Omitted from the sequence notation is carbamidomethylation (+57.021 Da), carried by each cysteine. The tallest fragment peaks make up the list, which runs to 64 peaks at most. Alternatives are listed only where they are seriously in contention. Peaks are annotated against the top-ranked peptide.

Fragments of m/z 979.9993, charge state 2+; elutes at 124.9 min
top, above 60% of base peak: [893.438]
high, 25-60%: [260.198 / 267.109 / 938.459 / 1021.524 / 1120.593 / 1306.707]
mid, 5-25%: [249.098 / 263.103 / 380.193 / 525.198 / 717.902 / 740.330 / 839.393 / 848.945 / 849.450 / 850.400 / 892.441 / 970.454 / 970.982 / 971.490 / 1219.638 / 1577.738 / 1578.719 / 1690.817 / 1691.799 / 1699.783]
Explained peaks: {"y2 +IK": 260.198, "y8": 893.438, "y9 +K": 1021.524, "y10 +V": 1120.593, "y12 +SV": 1306.707, "y13(2+) +K": 717.902, "y15(2+) +FD": 848.945, "b2 +FD": 263.103, "b4 +FD": 525.198, "b6 +KS": 740.330, "b7 +V": 839.393, "b8 +V": 938.459, "b15": 1699.783, "b15(2+)": 850.400, "precursor-18(2+)": 970.982, "precursor-17(2+)": 971.490, "y15(2+) 13C": 849.450}
Suggested sequence: FDFDKSVVKPNSYGDIK
Confidence: very high
PTMs: none
Elemental formula: C90H135N21O28
Explained intensity: 71%
Bond coverage: 8 of 16
Species: Pseudomonas putida
Order taken from the database: F1-D2, F3-D4, P10-D15, I16-K17

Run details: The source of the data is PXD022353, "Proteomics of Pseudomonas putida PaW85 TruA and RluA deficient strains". The material is from Pseudomonas putida KT2440. Sample details: strain: PaW85 (KT2440 isogenic); material: whole cells; genotype: rluA deletion; medium: M9 glucose + casamino acids; time: mid-log phase. Proteolytic enzyme: trypsin. Instrument used: LTQ Orbitrap XL.